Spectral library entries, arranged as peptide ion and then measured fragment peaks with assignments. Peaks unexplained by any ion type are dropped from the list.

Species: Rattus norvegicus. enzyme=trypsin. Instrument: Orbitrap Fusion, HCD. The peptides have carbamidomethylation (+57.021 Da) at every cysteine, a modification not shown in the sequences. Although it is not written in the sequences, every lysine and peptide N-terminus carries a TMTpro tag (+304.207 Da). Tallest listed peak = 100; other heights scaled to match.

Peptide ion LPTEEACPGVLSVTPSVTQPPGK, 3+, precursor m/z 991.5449
1358.694[4%] b10
1259.621[4%] b9
1214.707[8%] y9
1105.550[38%] b7
1077.553[9%] a7
945.519[24%] b6
874.482[10%] b5
813.480[4%] y5-NH3
745.440[6%] b4
702.446[100%] y4
616.397[6%] b3
605.393[31%] y3
513.266[4%] internal PSVTQ
508.341[21%] y2
454.267[4%] internal PGVLS
451.319[23%] y1
418.298[38%] b1
390.303[4%] a1
351.727[25%] y4 2+
315.112[4%] internal CPG
305.214[12%] cleaved tag
303.201[10%] y3 2+
288.155[4%] internal SVT
254.150[13%] internal PGV
201.123[4%] internal LS
155.081[13%] internal PG
Posterior probability: 0.99

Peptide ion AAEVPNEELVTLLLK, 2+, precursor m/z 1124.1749
1572.954[11%] y11
1570.863[2%] b12
1457.778[3%] b11
1356.731[8%] b10
1257.663[6%] b9
1232.806[3%] y8
1144.578[12%] b8
1103.775[2%] y7
1015.534[3%] b7
990.688[5%] y6
891.618[21%] y5
886.495[3%] b6
873.604[3%] y5-H2O
790.572[10%] y4
682.340[10%] internal PNEELV
677.488[19%] y3
675.399[97%] b4
657.387[3%] b4-H2O
647.404[16%] a4
583.272[12%] internal PNEEL
576.331[100%] b3
564.404[26%] y2
548.336[13%] a3
470.188[18%] internal PNEE
451.320[46%] y1
447.288[20%] b2
376.251[36%] b1
348.256[11%] a1
341.145[11%] internal PNE
305.214[15%] cleaved tag
212.103[4%] internal PN
Posterior probability: 0.99

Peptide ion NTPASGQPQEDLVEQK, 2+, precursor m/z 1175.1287
1829.954[12%] y14
1542.767[10%] b12
1429.685[17%] b11
1389.752[57%] y9
1314.652[7%] b10
1166.616[26%] parent-NH3 2+
1164.643[9%] y7
1035.599[19%] y6
960.506[100%] b7
932.508[19%] a7
920.573[33%] y5
832.449[18%] b6
807.490[19%] y4
775.426[31%] b5
747.428[9%] a5
708.421[73%] y3
690.410[21%] y3-H2O
688.395[48%] b4
660.399[16%] a4
583.272[14%] internal PQEDL
579.378[55%] y2
562.352[12%] y2-NH3
520.305[80%] b2
502.293[7%] b2-H2O
492.310[25%] a2
470.188[25%] internal PQED
451.320[72%] y1
441.209[14%] internal PASGQ
419.257[82%] b1
391.262[10%] a1
355.161[9%] internal PQE
305.214[36%] cleaved tag
226.118[10%] internal QP
Posterior probability: 0.99

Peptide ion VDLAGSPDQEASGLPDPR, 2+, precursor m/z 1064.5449
1856.918[2%] b16
1609.781[1%] y16
1425.658[1%] y14
1316.661[1%] b10
1281.606[1%] y12
1069.525[2%] y10
1059.563[2%] b8
847.483[6%] b6
829.473[2%] b6-H2O
819.489[1%] a6
812.426[1%] y8
760.452[3%] b5
703.430[6%] b4
632.393[5%] b3
604.398[1%] a3
519.309[13%] b2
470.188[1%] internal PDQE
404.283[7%] b1
376.288[4%] a1
341.145[1%] internal PDQ
305.214[4%] cleaved tag
272.172[100%] y2
255.145[7%] y2-NH3
254.161[3%] y2-H2O
175.119[11%] y1
158.092[2%] y1-NH3
Posterior probability: 0.99

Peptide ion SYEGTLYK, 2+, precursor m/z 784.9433
1118.563[8%] b7
955.501[24%] b6
885.535[30%] y5
842.420[37%] b5
741.370[17%] b4
727.466[22%] y3
684.351[48%] b3
656.357[13%] a3
614.382[43%] y2
555.309[21%] b2
527.314[12%] a2
451.319[100%] y1
392.246[84%] b1
364.251[12%] a1
305.214[97%] cleaved tag
136.076[8%] immonium Y
Posterior probability: 0.99

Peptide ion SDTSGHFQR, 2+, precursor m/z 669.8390
947.432[9%] y8
930.409[5%] y8-NH3
889.433[16%] b6
861.436[8%] a6
832.405[100%] y7
815.378[6%] y7-NH3
752.374[35%] b5
731.357[14%] y6
695.354[5%] b4
660.834[12%] parent-H2O 2+
644.326[9%] y5
627.299[6%] y5-NH3
608.321[7%] b3
587.304[8%] y4
582.784[5%] b8 2+
570.278[6%] y4-NH3
518.755[11%] b7 2+
507.273[25%] b2
450.246[11%] y3
445.220[33%] b6 2+
433.219[9%] y3-NH3
392.246[4%] b1
305.214[7%] cleaved tag
303.177[12%] y2
286.151[10%] y2-NH3
175.119[47%] y1
158.092[5%] y1-NH3
120.081[5%] immonium F
Posterior probability: 0.99